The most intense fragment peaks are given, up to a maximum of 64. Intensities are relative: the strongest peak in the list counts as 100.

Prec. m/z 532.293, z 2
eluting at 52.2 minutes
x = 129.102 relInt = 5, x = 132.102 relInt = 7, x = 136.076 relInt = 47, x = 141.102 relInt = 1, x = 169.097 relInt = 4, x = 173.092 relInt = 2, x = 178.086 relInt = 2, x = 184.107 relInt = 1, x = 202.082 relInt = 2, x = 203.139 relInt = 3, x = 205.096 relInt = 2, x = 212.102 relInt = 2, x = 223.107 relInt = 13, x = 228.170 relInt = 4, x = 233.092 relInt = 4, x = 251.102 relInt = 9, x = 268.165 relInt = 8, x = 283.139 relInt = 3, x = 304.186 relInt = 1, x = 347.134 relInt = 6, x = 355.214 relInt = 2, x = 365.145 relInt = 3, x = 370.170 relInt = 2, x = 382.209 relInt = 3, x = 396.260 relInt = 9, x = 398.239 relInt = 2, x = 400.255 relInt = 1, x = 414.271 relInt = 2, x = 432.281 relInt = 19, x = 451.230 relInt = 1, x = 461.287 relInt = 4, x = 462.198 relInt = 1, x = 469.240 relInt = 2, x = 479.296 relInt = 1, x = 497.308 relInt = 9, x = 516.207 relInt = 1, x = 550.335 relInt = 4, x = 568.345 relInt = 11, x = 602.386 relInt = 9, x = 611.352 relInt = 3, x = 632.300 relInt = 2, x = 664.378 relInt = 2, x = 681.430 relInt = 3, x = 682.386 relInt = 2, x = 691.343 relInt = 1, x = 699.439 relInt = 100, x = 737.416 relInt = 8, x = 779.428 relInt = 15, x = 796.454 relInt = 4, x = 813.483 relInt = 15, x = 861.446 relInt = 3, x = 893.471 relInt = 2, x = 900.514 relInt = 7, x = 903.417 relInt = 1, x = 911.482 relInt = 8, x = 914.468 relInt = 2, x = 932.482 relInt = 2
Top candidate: YSNPAVKTAL
Assignment confidence: confident, 99%
Formula: C48H78N12O15
Calculated monoisotopic mass: 1062.5710 Da
Share of listed intensity explained: 83%
Backbone bonds with an ion: 8 of 9
Protein match: Zinc finger and BTB domain-containing protein 40 (ZBTB40, Q9NUA8)
Position in protein: 318-327
Protein's organism: Homo sapiens
Residues whose order the peaks leave open: A5-V6
Labelled peaks: 132.102 = y1; 136.076 = imm(Y); 141.102 = internal PA-CO; 169.097 = internal PA; 173.092 = internal TA; 184.107 = internal NP-CO; 202.082 = internal SN; 203.139 = y2; 212.102 = internal NP; 223.107 = a2; 228.170 = internal VK; 233.092 = b2-H2O; 251.102 = b2; 268.165 = internal PAV; 283.139 = internal NPA; 304.186 = y3; 347.134 = b3-H2O; 365.145 = b3; 370.170 = internal SNPA; 382.209 = internal NPAV; 396.260 = internal PAVK; 398.239 = y8-H2O^2; 400.255 = internal AVKT; 414.271 = y4-H2O; 432.281 = y4; 462.198 = b4; 497.308 = internal PAVKT; 516.207 = b5-NH3; 568.345 = internal PAVKTA; 602.386 = y6; 632.300 = b6; 681.430 = y7-H2O; 699.439 = y7; 796.454 = y8-NH3; 813.483 = y8; 861.446 = b8; 900.514 = y9; 914.468 = b9-H2O; 932.482 = b9

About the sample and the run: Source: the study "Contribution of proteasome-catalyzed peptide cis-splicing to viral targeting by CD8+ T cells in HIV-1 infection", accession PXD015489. Sample: Homo sapiens. Recorded for this sample: strain: CD4.221 HLA-C*03:03 transfectant; material: B cell line cells; treatment: HIV-1 NL4-3 infection; extract: HLA class I-bound peptides (W6/32 immunoprecipitation). Proteolytic digestion was not part of the sample preparation. Instrument used: Orbitrap Fusion Lumos.